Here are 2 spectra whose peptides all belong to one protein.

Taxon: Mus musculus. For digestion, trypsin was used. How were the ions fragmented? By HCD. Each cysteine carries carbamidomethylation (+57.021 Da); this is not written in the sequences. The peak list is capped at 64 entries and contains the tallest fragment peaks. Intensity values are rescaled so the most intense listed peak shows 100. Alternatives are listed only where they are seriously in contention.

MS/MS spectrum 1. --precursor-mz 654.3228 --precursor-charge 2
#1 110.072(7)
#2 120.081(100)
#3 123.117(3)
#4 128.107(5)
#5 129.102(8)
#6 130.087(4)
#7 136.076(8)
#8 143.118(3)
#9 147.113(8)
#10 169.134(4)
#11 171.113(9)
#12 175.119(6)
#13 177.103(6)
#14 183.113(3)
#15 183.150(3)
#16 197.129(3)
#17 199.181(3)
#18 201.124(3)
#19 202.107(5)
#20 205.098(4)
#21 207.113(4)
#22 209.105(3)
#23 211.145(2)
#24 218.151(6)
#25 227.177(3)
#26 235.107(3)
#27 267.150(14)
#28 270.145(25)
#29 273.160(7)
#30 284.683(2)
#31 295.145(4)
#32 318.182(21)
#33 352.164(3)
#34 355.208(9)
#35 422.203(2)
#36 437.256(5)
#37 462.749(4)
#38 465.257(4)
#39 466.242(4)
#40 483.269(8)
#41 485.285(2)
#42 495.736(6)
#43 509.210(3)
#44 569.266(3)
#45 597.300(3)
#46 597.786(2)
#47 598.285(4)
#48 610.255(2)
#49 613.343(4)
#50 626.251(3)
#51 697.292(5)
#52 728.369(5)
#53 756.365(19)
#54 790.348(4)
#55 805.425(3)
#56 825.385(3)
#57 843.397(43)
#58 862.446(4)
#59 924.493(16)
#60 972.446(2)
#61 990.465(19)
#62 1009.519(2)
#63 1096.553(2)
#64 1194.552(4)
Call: LGFFSTGDQHAK
Confidence in the match: near certain
Next best: none
Matched peaks: y1 (147.113); y2 (218.151); y3 (355.208); y4 (483.269); y7 (756.365); y8 (843.397); y8++ (422.203); y9 (990.465); y9++ (495.736); y10++ (569.266); y11 (1194.552); y11++ (597.786); b2 (171.113); b3 (318.182); b8 (825.385); y1-H2O (129.102); y1-NH3 (130.087); y2-NH3 (201.124); y4-H2O (465.257); y4-NH3 (466.242); y9-H2O (972.446); a2 (143.118); internal GF-CO (177.103); internal GF (205.098); internal FS-CO (207.113); internal HA (209.105); internal FS (235.107); internal FF-CO (267.150); internal FF (295.145); internal GFF (352.164); immonium H (110.072); immonium F (120.081)

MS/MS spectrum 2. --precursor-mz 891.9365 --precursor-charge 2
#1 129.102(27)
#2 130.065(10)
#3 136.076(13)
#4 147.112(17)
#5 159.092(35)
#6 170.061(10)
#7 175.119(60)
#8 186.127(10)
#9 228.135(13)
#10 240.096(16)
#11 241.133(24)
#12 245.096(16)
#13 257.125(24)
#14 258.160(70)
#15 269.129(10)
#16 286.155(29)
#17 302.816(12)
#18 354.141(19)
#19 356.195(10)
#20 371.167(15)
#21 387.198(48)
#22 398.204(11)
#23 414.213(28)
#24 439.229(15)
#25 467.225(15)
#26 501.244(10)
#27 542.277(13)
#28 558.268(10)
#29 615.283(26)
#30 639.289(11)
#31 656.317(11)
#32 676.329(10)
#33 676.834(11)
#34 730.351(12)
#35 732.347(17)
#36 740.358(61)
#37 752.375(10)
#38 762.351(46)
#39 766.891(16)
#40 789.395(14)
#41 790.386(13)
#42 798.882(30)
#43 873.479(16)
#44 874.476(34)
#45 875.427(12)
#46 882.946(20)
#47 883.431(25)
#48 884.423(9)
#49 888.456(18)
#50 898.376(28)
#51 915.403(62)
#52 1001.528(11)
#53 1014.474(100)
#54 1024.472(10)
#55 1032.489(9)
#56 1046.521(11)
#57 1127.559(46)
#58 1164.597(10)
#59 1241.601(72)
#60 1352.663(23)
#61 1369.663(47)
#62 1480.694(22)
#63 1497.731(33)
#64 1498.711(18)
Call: WVQQNIVH(ox)FGGNPDR
Confidence in the match: very likely
Next best: none
Matched peaks: y1 (175.119); y3 (387.198); y4 (501.244); y5 (558.268); y6 (615.283); y7 (762.351); y8 (915.403); y9 (1014.474); y10 (1127.559); y11 (1241.601); y12 (1369.663); y13 (1497.731); b2 (286.155); b3 (414.213); b4 (542.277); b5 (656.317); y8-NH3 (898.376); y12-H2O++ (676.329); y13-NH3 (1480.694); y13-H2O++ (740.358); y14-NH3++ (790.386); b5-NH3 (639.289); b6-NH3 (752.375); a2 (258.160); precursor-NH3++ (883.431); internal VQ (228.135); internal QQ (257.125); internal VQQ (356.195); internal QQN (371.167); immonium W (159.092); y12-H2O++ M+1 (676.834)

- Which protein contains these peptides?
  Pyrethroid hydrolase Ces2e (Ces2e, Q8BK48).

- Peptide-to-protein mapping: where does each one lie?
  LGFFSTGDQHAK (182-193), WVQQNIVHFGGNPDR (207-221).

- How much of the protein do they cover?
  Of the 559 residues in the protein, the peptides cover 27, or 5%.